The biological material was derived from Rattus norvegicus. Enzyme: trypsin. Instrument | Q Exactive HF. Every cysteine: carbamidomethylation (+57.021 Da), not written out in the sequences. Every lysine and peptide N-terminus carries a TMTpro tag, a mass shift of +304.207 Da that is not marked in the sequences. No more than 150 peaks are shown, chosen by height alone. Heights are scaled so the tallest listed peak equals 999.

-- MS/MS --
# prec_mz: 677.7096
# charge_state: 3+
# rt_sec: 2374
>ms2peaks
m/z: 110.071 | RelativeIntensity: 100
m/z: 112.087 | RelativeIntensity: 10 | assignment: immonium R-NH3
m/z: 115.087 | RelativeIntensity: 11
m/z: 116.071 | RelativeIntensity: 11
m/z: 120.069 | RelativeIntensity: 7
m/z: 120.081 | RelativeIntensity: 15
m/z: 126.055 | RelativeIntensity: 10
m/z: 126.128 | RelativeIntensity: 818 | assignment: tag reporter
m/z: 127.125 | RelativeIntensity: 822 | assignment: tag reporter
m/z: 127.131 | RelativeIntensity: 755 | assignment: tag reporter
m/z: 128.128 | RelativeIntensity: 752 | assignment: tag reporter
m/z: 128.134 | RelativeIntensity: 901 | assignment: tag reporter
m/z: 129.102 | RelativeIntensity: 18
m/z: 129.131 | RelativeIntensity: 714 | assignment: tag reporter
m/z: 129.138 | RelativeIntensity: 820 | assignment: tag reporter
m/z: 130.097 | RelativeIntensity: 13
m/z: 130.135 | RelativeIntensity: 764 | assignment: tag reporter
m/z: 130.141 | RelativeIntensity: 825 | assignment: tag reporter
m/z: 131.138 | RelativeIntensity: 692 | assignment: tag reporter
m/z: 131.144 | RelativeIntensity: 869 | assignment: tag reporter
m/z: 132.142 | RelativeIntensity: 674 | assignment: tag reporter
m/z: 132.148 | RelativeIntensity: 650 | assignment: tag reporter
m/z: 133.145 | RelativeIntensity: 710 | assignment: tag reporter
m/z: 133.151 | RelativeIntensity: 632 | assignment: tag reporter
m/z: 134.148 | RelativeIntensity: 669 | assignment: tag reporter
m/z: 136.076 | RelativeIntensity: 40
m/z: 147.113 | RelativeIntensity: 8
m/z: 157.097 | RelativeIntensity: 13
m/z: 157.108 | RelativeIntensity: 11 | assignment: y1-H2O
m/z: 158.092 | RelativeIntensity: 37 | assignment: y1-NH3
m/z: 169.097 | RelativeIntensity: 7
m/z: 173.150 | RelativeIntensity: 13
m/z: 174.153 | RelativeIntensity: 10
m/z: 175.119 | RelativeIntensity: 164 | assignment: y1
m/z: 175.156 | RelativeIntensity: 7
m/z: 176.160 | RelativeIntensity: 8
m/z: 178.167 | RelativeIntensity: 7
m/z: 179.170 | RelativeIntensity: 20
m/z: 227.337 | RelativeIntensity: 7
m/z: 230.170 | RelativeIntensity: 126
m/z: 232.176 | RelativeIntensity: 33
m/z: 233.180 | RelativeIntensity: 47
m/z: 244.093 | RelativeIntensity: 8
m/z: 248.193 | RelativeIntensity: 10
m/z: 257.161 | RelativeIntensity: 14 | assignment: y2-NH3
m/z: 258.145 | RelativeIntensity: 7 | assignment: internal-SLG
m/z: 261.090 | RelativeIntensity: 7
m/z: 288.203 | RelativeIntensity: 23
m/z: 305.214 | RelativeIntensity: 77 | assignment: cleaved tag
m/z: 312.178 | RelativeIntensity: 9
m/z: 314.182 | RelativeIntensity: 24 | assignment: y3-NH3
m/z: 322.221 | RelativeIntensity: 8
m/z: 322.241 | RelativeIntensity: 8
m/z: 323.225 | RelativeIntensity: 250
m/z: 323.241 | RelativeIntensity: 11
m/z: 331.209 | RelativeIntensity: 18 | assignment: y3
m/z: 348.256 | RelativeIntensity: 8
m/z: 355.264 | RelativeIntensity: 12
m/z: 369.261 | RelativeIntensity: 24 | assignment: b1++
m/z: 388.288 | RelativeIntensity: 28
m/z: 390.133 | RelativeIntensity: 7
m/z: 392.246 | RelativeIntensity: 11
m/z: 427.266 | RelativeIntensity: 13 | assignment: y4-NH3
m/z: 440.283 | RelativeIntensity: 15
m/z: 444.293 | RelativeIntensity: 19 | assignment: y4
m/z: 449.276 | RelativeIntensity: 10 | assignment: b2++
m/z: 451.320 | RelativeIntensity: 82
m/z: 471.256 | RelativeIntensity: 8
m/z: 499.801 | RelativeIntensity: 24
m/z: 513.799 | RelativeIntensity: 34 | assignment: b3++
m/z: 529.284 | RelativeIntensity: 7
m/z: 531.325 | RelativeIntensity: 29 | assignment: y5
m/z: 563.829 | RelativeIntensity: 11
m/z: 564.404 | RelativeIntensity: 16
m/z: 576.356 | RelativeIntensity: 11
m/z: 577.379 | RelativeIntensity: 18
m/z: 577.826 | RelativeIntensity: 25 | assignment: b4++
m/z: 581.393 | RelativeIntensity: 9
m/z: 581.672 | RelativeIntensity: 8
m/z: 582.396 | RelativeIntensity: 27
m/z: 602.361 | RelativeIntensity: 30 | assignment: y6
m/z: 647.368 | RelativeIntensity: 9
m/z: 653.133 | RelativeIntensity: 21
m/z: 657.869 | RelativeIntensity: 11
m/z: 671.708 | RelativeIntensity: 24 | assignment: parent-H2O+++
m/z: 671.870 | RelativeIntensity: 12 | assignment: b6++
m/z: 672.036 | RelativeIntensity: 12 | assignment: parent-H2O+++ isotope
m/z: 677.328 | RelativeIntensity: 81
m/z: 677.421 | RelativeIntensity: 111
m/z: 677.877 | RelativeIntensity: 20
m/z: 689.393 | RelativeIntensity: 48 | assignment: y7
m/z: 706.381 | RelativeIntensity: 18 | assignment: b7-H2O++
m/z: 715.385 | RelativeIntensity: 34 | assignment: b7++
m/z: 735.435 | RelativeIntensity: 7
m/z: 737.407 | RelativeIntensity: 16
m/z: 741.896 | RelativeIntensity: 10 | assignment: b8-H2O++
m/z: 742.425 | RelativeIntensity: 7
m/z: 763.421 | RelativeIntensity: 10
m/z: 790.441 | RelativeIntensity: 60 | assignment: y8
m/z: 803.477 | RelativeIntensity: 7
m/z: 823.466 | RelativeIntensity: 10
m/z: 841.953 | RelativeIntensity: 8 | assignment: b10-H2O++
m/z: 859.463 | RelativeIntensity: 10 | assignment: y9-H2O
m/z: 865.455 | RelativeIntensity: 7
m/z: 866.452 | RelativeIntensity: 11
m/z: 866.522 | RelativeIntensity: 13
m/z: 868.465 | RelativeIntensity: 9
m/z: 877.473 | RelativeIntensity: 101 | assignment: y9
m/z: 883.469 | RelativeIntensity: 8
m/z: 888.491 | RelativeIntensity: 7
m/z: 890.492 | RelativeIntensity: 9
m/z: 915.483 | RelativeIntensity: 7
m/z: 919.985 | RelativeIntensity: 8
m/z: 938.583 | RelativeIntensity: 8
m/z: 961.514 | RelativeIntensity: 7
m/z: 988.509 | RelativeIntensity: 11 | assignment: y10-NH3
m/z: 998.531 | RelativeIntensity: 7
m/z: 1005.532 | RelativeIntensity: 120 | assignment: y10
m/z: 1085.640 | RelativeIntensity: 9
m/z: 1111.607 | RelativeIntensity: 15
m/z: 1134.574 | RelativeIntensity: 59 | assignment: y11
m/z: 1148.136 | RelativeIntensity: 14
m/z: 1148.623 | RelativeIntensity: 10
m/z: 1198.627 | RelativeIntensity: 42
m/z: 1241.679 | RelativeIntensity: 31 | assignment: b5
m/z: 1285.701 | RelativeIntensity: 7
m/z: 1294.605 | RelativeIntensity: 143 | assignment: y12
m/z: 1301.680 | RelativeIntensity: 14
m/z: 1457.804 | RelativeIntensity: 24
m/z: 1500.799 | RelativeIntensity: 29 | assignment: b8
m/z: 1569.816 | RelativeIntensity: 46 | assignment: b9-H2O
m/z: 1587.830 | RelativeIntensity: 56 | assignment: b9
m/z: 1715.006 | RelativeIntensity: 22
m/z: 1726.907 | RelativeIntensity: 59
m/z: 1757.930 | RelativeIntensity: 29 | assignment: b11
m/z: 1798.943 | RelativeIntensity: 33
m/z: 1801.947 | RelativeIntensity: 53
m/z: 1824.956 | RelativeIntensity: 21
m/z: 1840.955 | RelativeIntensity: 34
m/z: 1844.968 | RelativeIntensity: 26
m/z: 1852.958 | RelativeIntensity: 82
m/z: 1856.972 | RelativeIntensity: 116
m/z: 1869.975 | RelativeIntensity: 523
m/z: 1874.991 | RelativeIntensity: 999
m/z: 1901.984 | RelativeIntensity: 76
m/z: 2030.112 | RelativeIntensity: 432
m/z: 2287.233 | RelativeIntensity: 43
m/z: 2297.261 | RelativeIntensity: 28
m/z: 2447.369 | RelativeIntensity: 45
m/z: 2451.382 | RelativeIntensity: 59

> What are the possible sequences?
KCEQSTSASLGVR (prob. 99%)